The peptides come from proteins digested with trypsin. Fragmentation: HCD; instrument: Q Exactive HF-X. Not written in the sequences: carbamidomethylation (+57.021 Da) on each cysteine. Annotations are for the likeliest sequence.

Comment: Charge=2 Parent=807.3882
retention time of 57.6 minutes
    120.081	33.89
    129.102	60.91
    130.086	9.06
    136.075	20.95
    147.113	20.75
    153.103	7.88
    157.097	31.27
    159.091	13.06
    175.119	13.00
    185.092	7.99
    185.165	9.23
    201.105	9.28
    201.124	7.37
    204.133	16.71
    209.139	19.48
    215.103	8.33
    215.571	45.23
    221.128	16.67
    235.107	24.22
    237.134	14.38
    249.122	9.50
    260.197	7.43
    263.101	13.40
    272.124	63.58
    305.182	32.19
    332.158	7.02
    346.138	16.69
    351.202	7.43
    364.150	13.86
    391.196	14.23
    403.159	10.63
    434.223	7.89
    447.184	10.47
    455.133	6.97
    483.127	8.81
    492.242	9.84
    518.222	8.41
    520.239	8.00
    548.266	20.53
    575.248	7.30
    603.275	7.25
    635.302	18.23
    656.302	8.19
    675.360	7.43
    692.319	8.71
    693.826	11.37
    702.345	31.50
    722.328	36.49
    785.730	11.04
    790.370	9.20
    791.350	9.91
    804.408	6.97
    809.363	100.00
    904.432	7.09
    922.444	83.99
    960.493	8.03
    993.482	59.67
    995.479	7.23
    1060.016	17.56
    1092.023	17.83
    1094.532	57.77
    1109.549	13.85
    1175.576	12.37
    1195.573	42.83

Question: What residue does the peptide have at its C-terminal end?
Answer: The residue is lysine (K).

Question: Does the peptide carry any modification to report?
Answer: Nope.

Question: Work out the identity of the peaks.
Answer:
* 120.081 = F immonium
* 129.102 = a2
* 130.086 = y1-NH3
* 147.113 = y1
* 157.097 = b2
* 201.124 = int(LS)
* 204.133 = y2
* 215.103 = int(VD)
* 221.128 = int(FT-CO)
* 235.107 = int(DF-CO)
* 249.122 = int(FT)
* 263.101 = int(DF)
* 272.124 = b3
* 305.182 = y3
* 346.138 = int(DFT-H2O)
* 364.150 = int(DFT)
* 434.223 = y4
* 492.242 = a5
* 520.239 = b5
* 548.266 = y5
* 603.275 = b6-H2O
* 635.302 = y6
* 692.319 = b7
* 722.328 = y7
* 791.350 = y8-H2O
* 809.363 = y8
* 904.432 = y9-H2O
* 922.444 = y9
* 993.482 = y10
* 1094.532 = y11
* 1195.573 = y12

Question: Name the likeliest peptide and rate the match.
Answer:
* GVDFTTALSSSNETGK (confidence 99%)

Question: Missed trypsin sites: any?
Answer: None present.